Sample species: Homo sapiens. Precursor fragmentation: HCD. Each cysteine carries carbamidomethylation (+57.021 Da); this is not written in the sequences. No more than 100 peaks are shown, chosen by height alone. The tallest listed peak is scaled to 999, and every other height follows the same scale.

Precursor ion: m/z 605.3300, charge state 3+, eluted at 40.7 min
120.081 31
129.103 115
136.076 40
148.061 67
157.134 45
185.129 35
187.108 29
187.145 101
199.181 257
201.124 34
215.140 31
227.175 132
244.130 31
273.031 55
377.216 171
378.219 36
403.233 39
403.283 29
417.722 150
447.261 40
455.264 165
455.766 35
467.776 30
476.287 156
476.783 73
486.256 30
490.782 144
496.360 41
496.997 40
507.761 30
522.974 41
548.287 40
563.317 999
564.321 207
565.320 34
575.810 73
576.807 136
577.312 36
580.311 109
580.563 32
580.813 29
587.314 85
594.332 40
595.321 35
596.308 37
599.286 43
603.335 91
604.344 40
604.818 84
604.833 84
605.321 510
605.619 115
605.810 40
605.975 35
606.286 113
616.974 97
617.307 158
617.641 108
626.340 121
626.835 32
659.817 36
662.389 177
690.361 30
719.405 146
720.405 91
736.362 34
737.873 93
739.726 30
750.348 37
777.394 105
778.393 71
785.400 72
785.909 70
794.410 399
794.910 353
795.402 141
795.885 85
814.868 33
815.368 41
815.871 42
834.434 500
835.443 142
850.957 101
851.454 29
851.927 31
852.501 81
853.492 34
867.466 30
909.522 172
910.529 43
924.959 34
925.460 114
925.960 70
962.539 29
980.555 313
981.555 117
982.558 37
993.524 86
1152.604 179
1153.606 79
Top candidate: LLLRPSGDGADGVSVTTR 99%
PTMs: none
Monoisotopic mass: 1812.9694 Da
Matched intensity: 61%
Cleavages seen: 12 of 17
Protein's organism: Homo sapiens
Neutral mass: 1812.968 Da
Residues whose order the peaks leave open: P5-D8, T16-R18
Peak assignments:
m/z 187.108: int VS
m/z 199.181: a2
m/z 201.124: int VT
m/z 227.175: b2
m/z 244.130: int GVS
m/z 377.216: y3
m/z 378.219: y3 iso1
m/z 417.722: y8^2
m/z 455.264: b9^2
m/z 455.766: b9^2 iso1
m/z 476.287: y4
m/z 490.782: b10^2
m/z 496.360: b4
m/z 563.317: y5
m/z 564.321: y5 iso1
m/z 565.320: y5 iso2
m/z 576.807: b12^2
m/z 577.312: b12^2 iso1
m/z 626.340: b13^2
m/z 659.817: y14^2
m/z 662.389: y6
m/z 719.405: y7
m/z 720.405: y7 iso1
m/z 737.873: y15^2
m/z 785.400: y16-H2O^2
m/z 785.909: y16-H2O^2 iso1
m/z 794.410: y16^2
m/z 794.910: y16^2 iso1
m/z 834.434: y8
m/z 835.443: y8 iso1
m/z 850.957: y17^2
m/z 851.454: y17^2 iso1
m/z 852.501: b8
m/z 909.522: b9
m/z 910.529: b9 iso1
m/z 962.539: b10-H2O
m/z 980.555: b10
m/z 981.555: b10 iso1
m/z 982.558: b10 iso2
m/z 1152.604: b12
m/z 1153.606: b12 iso1